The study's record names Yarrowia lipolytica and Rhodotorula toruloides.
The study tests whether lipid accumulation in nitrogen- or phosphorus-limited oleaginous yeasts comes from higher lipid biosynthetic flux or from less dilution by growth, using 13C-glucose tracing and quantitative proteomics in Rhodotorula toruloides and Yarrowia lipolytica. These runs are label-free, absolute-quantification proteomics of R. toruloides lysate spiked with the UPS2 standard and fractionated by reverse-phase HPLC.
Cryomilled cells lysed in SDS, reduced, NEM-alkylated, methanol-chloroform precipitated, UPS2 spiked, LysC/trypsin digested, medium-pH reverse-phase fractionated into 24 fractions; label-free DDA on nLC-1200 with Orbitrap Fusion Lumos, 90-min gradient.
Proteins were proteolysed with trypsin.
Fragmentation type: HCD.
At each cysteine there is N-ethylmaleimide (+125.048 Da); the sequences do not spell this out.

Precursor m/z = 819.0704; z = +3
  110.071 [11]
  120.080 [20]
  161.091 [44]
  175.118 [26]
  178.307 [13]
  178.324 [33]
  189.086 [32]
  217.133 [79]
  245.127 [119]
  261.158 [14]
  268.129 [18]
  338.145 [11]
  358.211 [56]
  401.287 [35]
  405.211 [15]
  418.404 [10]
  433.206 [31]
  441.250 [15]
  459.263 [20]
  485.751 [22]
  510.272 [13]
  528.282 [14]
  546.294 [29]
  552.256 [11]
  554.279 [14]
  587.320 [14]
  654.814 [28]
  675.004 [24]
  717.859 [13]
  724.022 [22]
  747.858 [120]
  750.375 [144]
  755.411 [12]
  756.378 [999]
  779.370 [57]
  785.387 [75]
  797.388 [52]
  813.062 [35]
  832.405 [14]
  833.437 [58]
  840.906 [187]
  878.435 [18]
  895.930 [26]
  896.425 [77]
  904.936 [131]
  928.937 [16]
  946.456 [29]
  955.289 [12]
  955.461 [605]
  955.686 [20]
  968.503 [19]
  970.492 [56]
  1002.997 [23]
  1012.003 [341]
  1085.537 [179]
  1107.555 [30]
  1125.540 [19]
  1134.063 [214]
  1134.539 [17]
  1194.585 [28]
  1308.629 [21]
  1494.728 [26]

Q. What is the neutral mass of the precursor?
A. Multiplying (m/z − 1.00728) by 3 gives a neutral mass of 2454.189 Da.

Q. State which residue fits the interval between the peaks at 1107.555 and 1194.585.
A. The two peaks differ by 87.030; this matches serine (S), residue mass 87.032.

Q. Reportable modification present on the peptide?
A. No modifications to list.

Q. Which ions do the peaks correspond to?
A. [(175.12, "y1 +R"), (401.29, "y3 +LI"), (833.44, "y7"), (970.49, "y8 +H"), (485.75, "y8²⁺"), (1107.56, "y9 +H"), (554.28, "y9²⁺"), (1194.59, "y10 +S"), (1308.63, "y11 +N"), (654.81, "y11²⁺"), (747.86, "y12²⁺ +W"), (797.39, "y13²⁺ +V"), (840.91, "y14²⁺ +S"), (904.94, "y15²⁺ +Q"), (955.46, "y16²⁺ +T"), (1012.00, "y17²⁺ +L"), (1085.54, "y18²⁺ +F"), (724.02, "y18³⁺"), (1134.06, "y19²⁺ +P"), (756.38, "y19³⁺"), (785.39, "y20³⁺ +S"), (189.09, "b2 +TS"), (433.21, "b4 +PF"), (546.29, "b5 +L"), (895.93, "y15-H2O²⁺"), (896.43, "y15-NH3²⁺"), (946.46, "y16-H2O²⁺"), (1003.00, "y17-H2O²⁺"), (1125.54, "y19-NH3²⁺"), (268.13, "b3-H2O"), (528.28, "b5-H2O"), (161.09, "a2"), (405.21, "a4"), (813.06, "prec-H2O³⁺"), (217.13, "internal PF-CO"), (245.13, "internal PF"), (261.16, "internal FL"), (358.21, "internal PFL"), (459.26, "internal PFLT"), (587.32, "internal PFLTQ"), (110.07, "imm. H"), (120.08, "imm. F")]

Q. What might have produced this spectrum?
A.
  TSPFLTQSVWNSHHSETDLIR (prob. 99%)